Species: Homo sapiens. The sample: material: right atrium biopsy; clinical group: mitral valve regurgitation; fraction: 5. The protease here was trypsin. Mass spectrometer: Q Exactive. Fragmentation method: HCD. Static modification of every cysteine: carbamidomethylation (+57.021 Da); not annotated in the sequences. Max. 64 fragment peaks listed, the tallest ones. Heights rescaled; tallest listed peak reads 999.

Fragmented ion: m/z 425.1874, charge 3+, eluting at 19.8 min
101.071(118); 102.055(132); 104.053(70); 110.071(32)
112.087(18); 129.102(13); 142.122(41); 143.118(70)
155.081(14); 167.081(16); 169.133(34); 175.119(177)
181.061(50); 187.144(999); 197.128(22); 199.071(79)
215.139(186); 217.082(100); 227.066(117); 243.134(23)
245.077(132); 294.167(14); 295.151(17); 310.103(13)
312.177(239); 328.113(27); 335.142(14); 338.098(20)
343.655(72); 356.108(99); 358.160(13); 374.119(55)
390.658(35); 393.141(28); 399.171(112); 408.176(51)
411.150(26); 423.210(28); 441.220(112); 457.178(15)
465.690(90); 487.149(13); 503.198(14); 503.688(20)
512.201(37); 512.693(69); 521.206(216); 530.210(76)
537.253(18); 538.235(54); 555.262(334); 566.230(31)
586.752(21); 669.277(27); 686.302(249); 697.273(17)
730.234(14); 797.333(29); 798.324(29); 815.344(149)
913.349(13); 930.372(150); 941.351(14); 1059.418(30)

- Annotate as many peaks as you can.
  102.055  immonium E
104.053  immonium M
110.071  immonium H
112.087  immonium R-NH3
175.119  y1
187.144  a2
197.128  b2-H2O
215.139  b2
217.082  internal ED-CO
227.066  internal ED-H2O
243.134  internal LE
245.077  internal ED
294.167  y2-H2O
295.151  y2-NH3
312.177  y2
335.142  y5-NH3^2+
343.655  y5^2+
356.108  internal EDQ[Deamidated]-H2O
358.160  internal LED
374.119  internal EDQ[Deamidated]
399.171  y6-H2O^2+
408.176  y6^2+
423.210  y3-H2O
441.220  y3
457.178  y7-NH3^2+
465.690  y7^2+
521.206  y8-H2O^2+
530.210  y8^2+
537.253  y4-H2O
538.235  y4-NH3
555.262  y4
586.752  y9^2+
669.277  y5-NH3
686.302  y5
797.333  y6-H2O
798.324  y6-NH3
815.344  y6
913.349  y7-NH3
930.372  y7
1059.418  y8

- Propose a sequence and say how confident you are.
  TLEDQ[Deamidated]MNEHR
Chance of being right: 0.99

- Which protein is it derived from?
  Myosin-7 (MYH7, P12883), residues 1251 to 1260.